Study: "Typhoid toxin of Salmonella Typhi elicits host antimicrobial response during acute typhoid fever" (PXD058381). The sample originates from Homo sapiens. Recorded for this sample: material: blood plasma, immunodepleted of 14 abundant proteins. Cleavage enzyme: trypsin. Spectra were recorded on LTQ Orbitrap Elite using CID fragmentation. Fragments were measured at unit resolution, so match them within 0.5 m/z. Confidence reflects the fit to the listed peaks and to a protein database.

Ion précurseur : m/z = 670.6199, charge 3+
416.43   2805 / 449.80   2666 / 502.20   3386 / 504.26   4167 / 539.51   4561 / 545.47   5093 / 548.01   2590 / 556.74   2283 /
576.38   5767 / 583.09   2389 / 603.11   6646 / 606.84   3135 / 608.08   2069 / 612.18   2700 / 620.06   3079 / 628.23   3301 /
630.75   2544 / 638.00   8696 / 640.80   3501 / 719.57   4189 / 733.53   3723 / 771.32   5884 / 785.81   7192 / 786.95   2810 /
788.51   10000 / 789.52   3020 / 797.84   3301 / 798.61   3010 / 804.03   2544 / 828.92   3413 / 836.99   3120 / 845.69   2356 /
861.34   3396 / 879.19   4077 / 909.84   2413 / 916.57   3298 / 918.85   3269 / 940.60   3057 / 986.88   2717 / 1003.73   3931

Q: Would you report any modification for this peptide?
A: Yes, modified as follows: oxidation on M6 and carbamidomethylation on C7.

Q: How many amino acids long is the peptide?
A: A total of 16 residues.

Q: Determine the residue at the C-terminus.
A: Arginine, symbol R.

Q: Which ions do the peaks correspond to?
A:
788.51	y6
545.47	y4
504.26	b8(2+)
1003.73	y8
733.53	b12(2+)
502.20	y8(2+)
797.84	b13(2+)
916.57	y7
918.85	b15(2+)
789.52	y6 isotope
416.43	y3
612.18	b10(2+)
548.01	b9(2+)
804.03	y13-H2O(2+)
909.84	b15-H2O(2+) or b15-NH3(2+)
845.69	b14-H2O(2+)

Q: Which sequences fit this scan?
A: TFHADM[Oxidation]C[Carbamidomethyl]QSQNEELQR (0.98)

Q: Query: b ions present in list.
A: b8, b9, b10, b12, b13 and b15.